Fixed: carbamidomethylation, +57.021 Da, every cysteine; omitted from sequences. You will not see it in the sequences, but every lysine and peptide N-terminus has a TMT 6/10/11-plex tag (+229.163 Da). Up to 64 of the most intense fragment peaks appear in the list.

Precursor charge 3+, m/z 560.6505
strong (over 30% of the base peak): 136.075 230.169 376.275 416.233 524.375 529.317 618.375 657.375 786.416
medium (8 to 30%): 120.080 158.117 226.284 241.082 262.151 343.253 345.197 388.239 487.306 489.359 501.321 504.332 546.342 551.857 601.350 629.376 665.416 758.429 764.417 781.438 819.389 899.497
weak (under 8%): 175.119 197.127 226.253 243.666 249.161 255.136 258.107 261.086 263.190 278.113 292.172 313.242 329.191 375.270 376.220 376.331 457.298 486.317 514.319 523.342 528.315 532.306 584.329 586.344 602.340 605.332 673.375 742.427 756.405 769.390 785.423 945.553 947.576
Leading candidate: DALQEIYNQK - 99%
Modifications: only the fixed ones; Chemical formula: C69[13C]8H124N16[15N]2O23; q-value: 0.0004; Protein match: 1-acyl-sn-glycerol-3-phosphate acyltransferase gamma (AGPAT3, Q9NRZ7); Observed mass: 1678.930 Da
What each peak is: 136.075: imm Y | 230.169: whole tag | 258.107: internal QE | 278.113: internal YN | 345.197: b1 | 376.275: y1 | 388.239: a2 | 416.233: b2 | 487.306: y2-NH3 | 501.321: a3 | 504.332: y2 | 529.317: b3 | 601.350: y3-NH3 | 618.375: y3 | 629.376: a4 | 657.375: b4 | 764.417: y4-NH3 | 769.390: b5-NH3 | 781.438: y4 | 786.416: b5 | 899.497: b6

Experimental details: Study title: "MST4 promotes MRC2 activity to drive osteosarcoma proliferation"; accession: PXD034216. Origin (species): Homo sapiens. Conditions of this sample: strain: SaOS-2; material: osteosarcoma cells; tmt mix: MST4 overexpression and empty vector control, three replicates each. Peptides were generated by digestion with trypsin. Instrument: Orbitrap Fusion, HCD.